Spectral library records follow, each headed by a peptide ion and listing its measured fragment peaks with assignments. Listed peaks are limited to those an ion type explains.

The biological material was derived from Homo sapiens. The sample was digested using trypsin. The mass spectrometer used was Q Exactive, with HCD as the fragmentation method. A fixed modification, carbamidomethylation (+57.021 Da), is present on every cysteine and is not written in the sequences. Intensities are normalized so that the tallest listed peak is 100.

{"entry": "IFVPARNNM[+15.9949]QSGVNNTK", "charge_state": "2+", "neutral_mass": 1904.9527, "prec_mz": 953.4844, "mass": [129.102,147.112,233.165,248.160,261.159,345.176,360.228,362.203,459.219,476.246,632.335,719.368,741.872,765.360,773.871,791.406,823.404,896.939,921.482,944.479,944.971,1187.592,1274.626,1366.720,1402.719,1430.713,1482.735,1529.710,1544.765,1546.735], "RelativeIntensity": [2.5,2.5,14.4,7.2,39.8,4.7,4.5,6.7,6.1,16.1,5.4,5.4,10.7,7.2,18.1,5.5,5.7,2.7,100.0,6.5,19.5,2.5,2.7,7.8,4.3,8.9,12.7,7.0,6.3,10.3], "label": ["y1-18","y1","a2","y2","b2","y3-17","b3","y3","y4-17","y4","y6","y7","y14-64^2","y14-17^2","y14^2","y15-64^2","y15^2","y16^2","parent-64^2","parent-18^2","parent-17^2","b10","b11","b13-64","a13","b13","y14-64","y14-17","b14","y14"]}
P(correct): 99%

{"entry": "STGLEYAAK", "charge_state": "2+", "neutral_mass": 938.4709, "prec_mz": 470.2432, "mass": [129.102,130.086,136.076,143.081,143.118,147.113,159.076,161.092,171.076,171.113,189.087,200.139,218.150,228.098,243.134,246.108,289.187,300.155,346.139,364.150,452.250,461.237,463.218,563.282,581.292,694.375,751.397], "RelativeIntensity": [27.9,12.5,4.4,46.6,10.2,29.3,4.5,54.4,17.0,10.0,28.4,3.6,21.1,15.5,4.6,5.7,21.3,10.2,5.2,4.8,27.4,6.1,4.0,7.2,34.5,14.8,100.0], "label": ["y1-18","y1-17","immonium Y","int AA","int GL-28","y1","int TG","a2","b2-18","int GL","b2","y2-18","y2","b3-18","int LE","b3","y3","int GLE","int EYA-18","int EYA","y4","parent-18^2","int GLEY","y5-18","y5","y6","y7"]}
P(correct): 99%

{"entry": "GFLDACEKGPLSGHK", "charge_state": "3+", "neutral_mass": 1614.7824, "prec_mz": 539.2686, "mass": [102.055,110.071,120.081,129.102,130.086,133.043,147.113,177.102,201.123,205.097,229.118,284.172,290.080,341.193,347.102,428.224,556.779,592.297,638.360,640.805,649.810,677.373,695.382,697.346,706.352,823.477,952.519,1112.550], "RelativeIntensity": [4.5,23.3,69.6,36.1,6.4,7.7,11.8,100.0,5.5,27.4,8.6,4.7,5.3,5.3,5.1,9.5,16.3,33.2,7.9,10.6,50.4,10.3,36.1,11.4,54.8,17.0,11.3,4.6], "label": ["immonium E","immonium H","immonium F","y1-18","y1-17","immonium C(cam)","y1","a2","int LS","b2","int LD","y2","int CE","y3","int DAC","y4","y10^2","y11^2","y6","y12-18^2","y12^2","y7-18","y7","y13-18^2","y13^2","y8","y9","y10"]}
P(correct): 99%

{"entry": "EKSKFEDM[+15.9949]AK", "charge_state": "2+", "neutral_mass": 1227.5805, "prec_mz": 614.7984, "mass": [129.102,130.086,147.112,216.134,218.149,240.134,258.144,327.165,345.176,365.184,480.212,550.276,582.799,605.787,609.253,692.324,756.323,820.416,846.394,884.411,907.451,953.431,971.448], "RelativeIntensity": [100.0,6.5,17.0,11.3,5.0,40.8,6.6,4.5,3.7,12.6,6.5,14.7,33.7,66.5,6.4,17.5,30.6,4.2,4.2,12.9,28.7,5.1,46.4], "label": ["y1-18","y1-17","y1","int KS","y2","b2-18","b2","b3-18","b3","y3","y4","y9^2","parent-64^2","parent-18^2","y5","y6-64","y6","y7-64","b7-18","y7","y8-64","y8-18","y8"]}
P(correct): 99%